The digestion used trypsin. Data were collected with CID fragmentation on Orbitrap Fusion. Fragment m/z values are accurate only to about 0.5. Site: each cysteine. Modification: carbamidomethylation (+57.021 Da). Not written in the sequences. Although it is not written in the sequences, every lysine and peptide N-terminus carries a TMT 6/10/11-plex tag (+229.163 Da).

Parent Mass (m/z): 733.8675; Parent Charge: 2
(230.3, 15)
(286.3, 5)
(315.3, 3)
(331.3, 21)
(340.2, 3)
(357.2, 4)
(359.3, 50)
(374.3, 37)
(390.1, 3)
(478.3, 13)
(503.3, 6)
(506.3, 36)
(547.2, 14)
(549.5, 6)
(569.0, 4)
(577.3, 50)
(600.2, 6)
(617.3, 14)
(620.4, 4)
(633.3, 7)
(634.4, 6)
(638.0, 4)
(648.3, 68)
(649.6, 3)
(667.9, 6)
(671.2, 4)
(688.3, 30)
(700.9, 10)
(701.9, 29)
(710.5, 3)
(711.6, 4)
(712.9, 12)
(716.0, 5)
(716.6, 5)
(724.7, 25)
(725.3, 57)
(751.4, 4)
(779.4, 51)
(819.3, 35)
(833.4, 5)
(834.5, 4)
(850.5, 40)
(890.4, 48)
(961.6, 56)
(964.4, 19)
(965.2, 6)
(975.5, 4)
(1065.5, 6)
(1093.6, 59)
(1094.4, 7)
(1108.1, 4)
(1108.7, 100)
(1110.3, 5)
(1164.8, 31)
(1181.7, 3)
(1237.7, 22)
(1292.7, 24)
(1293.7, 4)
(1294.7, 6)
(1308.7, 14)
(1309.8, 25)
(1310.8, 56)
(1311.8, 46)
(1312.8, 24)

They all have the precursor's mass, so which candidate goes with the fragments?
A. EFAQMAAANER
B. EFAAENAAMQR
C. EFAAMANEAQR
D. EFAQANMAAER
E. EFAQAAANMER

Best fit: C

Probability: 0.99
Assigned peaks:
1108.7 y10
648.3 b4
1093.6 b8
725.3 parent-H2O 2+
961.6 y9
779.4 b5
359.3 b1
577.3 b3
890.4 y8
850.5 b6
374.3 y3
506.3 b2
819.3 y7
688.3 y6
1292.7 b10
331.3 a1
964.4 b7
617.3 y5
478.3 a2
1065.5 a8
549.5 a3
503.3 y4
286.3 y2-NH3
1293.7 b10 isotope
357.2 y3-NH3
620.4 a4
751.4 a5